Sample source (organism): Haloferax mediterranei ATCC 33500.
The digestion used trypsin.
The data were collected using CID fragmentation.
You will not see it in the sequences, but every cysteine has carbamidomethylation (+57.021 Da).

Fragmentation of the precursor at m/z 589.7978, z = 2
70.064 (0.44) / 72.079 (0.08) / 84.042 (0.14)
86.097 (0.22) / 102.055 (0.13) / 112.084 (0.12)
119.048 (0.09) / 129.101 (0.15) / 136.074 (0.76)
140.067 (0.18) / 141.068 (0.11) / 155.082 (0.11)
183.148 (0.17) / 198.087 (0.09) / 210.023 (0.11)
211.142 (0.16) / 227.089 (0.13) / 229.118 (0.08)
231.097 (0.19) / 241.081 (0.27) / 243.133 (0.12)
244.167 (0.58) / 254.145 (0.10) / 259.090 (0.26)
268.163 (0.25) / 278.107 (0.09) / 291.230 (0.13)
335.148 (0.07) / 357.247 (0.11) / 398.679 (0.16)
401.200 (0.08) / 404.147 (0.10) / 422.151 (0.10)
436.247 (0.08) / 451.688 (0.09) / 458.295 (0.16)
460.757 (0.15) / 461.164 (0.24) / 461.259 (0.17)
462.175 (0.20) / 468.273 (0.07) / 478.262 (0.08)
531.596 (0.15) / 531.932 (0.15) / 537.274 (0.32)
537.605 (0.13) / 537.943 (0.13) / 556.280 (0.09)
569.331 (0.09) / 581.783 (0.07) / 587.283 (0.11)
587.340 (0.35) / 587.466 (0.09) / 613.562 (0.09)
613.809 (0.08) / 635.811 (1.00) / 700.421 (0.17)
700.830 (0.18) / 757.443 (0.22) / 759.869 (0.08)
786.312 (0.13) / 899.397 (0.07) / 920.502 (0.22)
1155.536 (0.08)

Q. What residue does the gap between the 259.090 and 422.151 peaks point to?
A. The match is tyrosine (Y): gap 163.061, residue mass 163.063.

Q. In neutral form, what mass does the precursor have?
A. 1177.581 Da, i.e. (m/z − 1.00728) × 2.

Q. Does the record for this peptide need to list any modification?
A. None.

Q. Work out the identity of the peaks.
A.
136.074  imm(Y)
244.167  y2
70.064  imm(P)
587.340  y5
241.081  b2-H2O
259.090  b2
461.164  b4-H2O
757.443  y7
86.097  imm(L/I)
920.502  y8
231.097  a2
700.421  y6
183.148  LP-CO internal
461.259  y8^2+ isotope
211.142  LP internal
458.295  y4
460.757  y8^2+
129.101  y1-H2O
102.055  a1
243.133  IE internal
357.247  y3
422.151  b3
404.147  b3-H2O
569.331  y5-H2O
401.200  GIET internal

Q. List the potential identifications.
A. EEYGIETLPK [0.90]